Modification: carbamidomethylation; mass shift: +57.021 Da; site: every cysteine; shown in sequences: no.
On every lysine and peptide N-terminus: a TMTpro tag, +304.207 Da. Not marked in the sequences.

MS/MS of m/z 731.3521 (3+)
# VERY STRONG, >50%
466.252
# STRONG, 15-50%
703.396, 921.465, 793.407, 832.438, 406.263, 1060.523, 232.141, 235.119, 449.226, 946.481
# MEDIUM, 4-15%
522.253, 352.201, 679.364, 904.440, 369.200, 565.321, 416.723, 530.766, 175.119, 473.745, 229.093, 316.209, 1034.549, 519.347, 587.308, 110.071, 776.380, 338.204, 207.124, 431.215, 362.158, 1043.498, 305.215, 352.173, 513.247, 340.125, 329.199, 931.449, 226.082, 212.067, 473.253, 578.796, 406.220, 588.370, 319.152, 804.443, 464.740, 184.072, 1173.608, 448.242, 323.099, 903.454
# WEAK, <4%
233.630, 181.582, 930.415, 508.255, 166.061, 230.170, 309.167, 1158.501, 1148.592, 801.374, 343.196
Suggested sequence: TLS[+79.9663]DENNLQNNVPHGR
Posterior probability: 0.98
Chemical formula: C81[13C]7H144N27[15N]2O34P
Mass error: +0.0 ppm
Intensity explained: 71%
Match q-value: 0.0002
Fragment matches:
m/z 110.071: immonium H
m/z 175.119: y1
m/z 207.124: PH-CO internal
m/z 229.093: NN internal
m/z 232.141: y2
m/z 233.630: y4 2+
m/z 235.119: PH internal
m/z 305.215: intact tag
m/z 352.173: y3-NH3
m/z 369.200: y3
m/z 406.263: b1
m/z 448.242: y4-H2O
m/z 449.226: y4-NH3
m/z 466.252: y4
m/z 519.347: b2
m/z 565.321: y5
m/z 588.370: b3-H3PO4
m/z 679.364: y6
m/z 703.396: b4-H3PO4
m/z 776.380: y7-NH3
m/z 793.407: y7
m/z 801.374: b4
m/z 832.438: b5-H3PO4
m/z 904.440: y8-NH3
m/z 921.465: y8
m/z 930.415: b5
m/z 946.481: b6-H3PO4
m/z 1034.549: y9
m/z 1060.523: b7-H3PO4
m/z 1148.592: y10
m/z 1158.501: b7
m/z 1173.608: b8-H3PO4

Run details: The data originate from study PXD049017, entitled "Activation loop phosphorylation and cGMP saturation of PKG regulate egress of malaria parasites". Derived from Plasmodium falciparum 3D7. Digestion protease: trypsin. MS instrument: Orbitrap Eclipse | fragmentation: HCD.